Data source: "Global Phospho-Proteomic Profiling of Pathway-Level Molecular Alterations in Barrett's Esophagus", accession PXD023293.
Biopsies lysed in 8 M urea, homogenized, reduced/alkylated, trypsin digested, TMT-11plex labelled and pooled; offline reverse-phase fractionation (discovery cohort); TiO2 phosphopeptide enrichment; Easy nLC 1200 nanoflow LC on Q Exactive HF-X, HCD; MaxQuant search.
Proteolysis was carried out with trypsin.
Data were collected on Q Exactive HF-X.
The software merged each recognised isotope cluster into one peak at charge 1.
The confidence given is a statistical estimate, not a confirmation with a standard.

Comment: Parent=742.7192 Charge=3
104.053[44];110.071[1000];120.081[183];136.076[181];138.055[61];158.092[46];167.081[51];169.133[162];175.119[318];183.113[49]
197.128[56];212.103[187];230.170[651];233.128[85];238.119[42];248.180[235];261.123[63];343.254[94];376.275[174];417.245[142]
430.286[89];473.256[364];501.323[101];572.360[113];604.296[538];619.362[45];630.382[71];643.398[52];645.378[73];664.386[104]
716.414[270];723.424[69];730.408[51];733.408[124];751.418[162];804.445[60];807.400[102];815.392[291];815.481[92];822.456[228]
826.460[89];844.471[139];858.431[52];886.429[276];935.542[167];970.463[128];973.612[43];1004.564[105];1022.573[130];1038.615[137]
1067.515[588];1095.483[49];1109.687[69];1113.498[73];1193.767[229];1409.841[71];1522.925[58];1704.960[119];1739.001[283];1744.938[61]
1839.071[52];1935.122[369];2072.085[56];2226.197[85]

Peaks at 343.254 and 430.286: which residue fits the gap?
Here the gap is 87.032, a match for serine (S) with its residue mass of 87.032.

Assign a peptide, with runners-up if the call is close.
(tmt)-ISAYSALSHPYFQDLER, probability 99%

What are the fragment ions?
110.071 -> immonium H, 120.081 -> immonium F, 136.076 -> immonium Y, 158.092 -> y1-NH3, 175.119 -> y1, 230.170 -> tag ion, 343.254 -> b1, 417.245 -> y3, 430.286 -> b2, 501.323 -> b3, 664.386 -> b4, 723.424 -> a5, 733.408 -> b5-H2O, 751.418 -> b5, 804.445 -> b6-H2O, 807.400 -> y6, 822.456 -> b6, 935.542 -> b7, 970.463 -> y7, 1004.564 -> b8-H2O, 1022.573 -> b8, 1067.515 -> y8

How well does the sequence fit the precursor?
Calculation gives m/z 742.7179, hence an error of +1.7 ppm.